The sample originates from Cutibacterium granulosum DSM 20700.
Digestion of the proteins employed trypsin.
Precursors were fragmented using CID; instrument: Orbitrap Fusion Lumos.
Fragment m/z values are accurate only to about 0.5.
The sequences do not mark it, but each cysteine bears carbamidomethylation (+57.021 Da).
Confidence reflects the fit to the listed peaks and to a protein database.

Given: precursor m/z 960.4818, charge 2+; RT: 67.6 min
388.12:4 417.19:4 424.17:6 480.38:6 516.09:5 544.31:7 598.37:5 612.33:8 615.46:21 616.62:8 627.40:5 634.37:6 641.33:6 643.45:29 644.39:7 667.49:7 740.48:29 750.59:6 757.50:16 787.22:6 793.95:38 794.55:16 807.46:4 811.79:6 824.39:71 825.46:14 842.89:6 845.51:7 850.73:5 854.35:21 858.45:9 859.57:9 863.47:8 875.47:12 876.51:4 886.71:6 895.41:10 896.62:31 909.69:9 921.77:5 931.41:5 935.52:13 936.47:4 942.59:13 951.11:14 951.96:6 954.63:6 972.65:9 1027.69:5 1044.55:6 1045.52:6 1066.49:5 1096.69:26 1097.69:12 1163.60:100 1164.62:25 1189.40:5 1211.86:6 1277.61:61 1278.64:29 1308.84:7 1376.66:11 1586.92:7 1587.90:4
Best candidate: YGLPLVNPIEPDGTFCK (very high, 99%)
Mods: only the fixed ones
Elemental formula: C88H134N20O26S
Mass error: -0.4 ppm
Intensity explained: 63%
Bond coverage: 8 of 16
Protein match: Isoleucine--tRNA ligase (ileS, A0A9X5LTS6)
Residues: 377-393
Order not fixed by the main ion series: Y1-G2, P4-L5, I9-E10, P11-D12, G13-K17
Interpreted peaks:
1163.60	y10
824.39	y7
1277.61	y11
793.95	y14(2+)
740.48	b7-NH3
643.45	b6
1278.64	y11 13C
1096.69	b10
1164.62	y10 13C
615.46	a6
757.50	b7
825.46	y7 13C
935.52	y8-H2O
1097.69	b10 13C
1376.66	y12
612.33	y5
644.39	b6 13C
1586.92	y14
1308.84	b12
544.31	b5
850.73	y15(2+)
1066.49	y9
807.46	y7-NH3
1587.90	y14 13C